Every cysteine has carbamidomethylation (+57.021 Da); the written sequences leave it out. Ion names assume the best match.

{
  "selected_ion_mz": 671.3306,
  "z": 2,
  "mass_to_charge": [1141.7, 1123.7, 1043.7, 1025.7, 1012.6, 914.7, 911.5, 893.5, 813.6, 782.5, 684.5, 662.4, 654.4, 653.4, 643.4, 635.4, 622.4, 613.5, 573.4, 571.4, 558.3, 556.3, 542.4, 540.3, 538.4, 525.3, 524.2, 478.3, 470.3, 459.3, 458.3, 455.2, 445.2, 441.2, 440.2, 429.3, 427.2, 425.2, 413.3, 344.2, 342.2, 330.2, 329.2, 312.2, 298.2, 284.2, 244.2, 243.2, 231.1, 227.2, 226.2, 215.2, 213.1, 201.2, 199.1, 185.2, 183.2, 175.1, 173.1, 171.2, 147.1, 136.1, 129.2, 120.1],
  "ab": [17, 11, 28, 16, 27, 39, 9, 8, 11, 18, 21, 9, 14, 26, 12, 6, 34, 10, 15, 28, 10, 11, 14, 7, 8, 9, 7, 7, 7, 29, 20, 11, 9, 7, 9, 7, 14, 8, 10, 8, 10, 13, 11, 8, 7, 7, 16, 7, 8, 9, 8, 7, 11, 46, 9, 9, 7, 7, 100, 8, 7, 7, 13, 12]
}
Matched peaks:
y_1+	147.1
y_3+	427.2
y_4+	556.3
y_6+	782.5
y_7+	911.5
y_8+	1012.6
y_9+	1141.7
b_2+	201.2
b_3+	330.2
y_1-H2O+	129.2
y_2-NH3+	243.2
y_3-H3PO4+	329.2
y_4-H3PO4+	458.3
y_4-H2O+	538.4
y_5-H3PO4+	571.4
y_6-H3PO4+	684.5
y_7-H3PO4+	813.6
y_7-H2O+	893.5
y_8-H3PO4+	914.7
y_9-H3PO4+	1043.7
b_2-H2O+	183.2
b_3-H2O+	312.2
b_4-H2O+	413.3
b_5-H2O+	542.4
a_2+	173.1
prec-H3PO4++	622.4
prec-H2O++	662.4
Best match: SLETEILES[Phospho]LK, probability 99%
Chemical formula: C55H97N12O24P; Calculated mass: 1340.6476 Da; Precursor error: -0.7 ppm; Source protein: Nestin (NES, P48681); Precursor neutral mass: 1340.647 Da; Residues whose order the peaks leave open: S1-L2, S9-L10

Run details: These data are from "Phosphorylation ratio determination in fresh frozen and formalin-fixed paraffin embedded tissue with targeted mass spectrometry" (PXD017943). Derived from Homo sapiens. Experimental condition: material: formalin-fixed paraffin-embedded brain tissue; clinical group: glioblastoma multiforme. Acquisition instrument: Orbitrap Fusion Lumos. Expect fragment mass errors of up to 0.5 m/z.